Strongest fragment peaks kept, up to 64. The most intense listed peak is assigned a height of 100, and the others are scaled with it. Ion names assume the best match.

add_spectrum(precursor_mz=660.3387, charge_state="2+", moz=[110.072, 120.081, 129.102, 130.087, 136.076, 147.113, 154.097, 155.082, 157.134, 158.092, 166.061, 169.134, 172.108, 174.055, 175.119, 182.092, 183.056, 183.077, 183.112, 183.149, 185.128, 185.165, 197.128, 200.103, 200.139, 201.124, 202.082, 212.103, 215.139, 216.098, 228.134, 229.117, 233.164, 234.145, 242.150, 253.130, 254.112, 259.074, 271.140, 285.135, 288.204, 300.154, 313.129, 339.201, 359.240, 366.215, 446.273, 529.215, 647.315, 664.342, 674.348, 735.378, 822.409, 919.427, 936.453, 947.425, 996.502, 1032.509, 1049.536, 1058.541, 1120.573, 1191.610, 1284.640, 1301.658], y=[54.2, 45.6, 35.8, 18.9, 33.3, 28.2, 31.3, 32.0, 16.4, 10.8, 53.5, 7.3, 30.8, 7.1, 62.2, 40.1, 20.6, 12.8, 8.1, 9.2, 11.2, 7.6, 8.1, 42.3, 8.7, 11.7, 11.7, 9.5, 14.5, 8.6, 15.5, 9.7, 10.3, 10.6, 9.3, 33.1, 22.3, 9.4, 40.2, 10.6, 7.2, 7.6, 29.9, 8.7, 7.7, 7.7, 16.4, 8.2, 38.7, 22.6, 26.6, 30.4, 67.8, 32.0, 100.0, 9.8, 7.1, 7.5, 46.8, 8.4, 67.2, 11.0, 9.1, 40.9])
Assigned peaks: y1 +R at 175.119; y2 +L at 288.204; y3 +A at 359.240; y4 +S at 446.273; y5 +W[Dioxidation] at 664.342; y6 +A at 735.378; y7 +S at 822.409; y8 +N at 936.453; y9 +L at 1049.536; y10 +A at 1120.573; y11 +A at 1191.610; b2 +QA at 200.103; b3 +A at 271.140; y1-NH3 at 158.092; y5-NH3 at 647.315; y8-NH3 at 919.427; y9-NH3 at 1032.509; b2-H2O at 182.092; b2-NH3 at 183.077; b3-H2O at 253.130; b3-NH3 at 254.112; b4-H2O at 366.215; a2 at 172.108; internal AL-CO at 157.134; internal AL at 185.128; internal LN-CO at 200.139; internal NS at 202.082; internal LN at 228.134
Best candidate: QAALNSAW[Dioxidation]SALR
Confidence in the match: 0.90
Lower-ranked matches: -
Modifications: dioxidation on W8 | Formula: C56H90N18O19 | Explained intensity: 55% | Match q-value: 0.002 | Source protein: Spectrin beta chain, non-erythrocytic 2 (LOC118267743, A0A9R0DMT1) | Position in protein: 927-938 | Protein's organism: Spodoptera frugiperda

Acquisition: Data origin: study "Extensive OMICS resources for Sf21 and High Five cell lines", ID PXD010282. Species listed for the study: Spodoptera frugiperda and Trichoplusia ni. Conditions of this sample: strain: Sf21; material: cells; extract: tryptic peptides, high pH reversed-phase prefractionated; method: MaxQuant Andromeda peak list, HCD FTMS. The digest was prepared with trypsin. Fragments with a clear isotope pattern were recalculated as singly charged ions.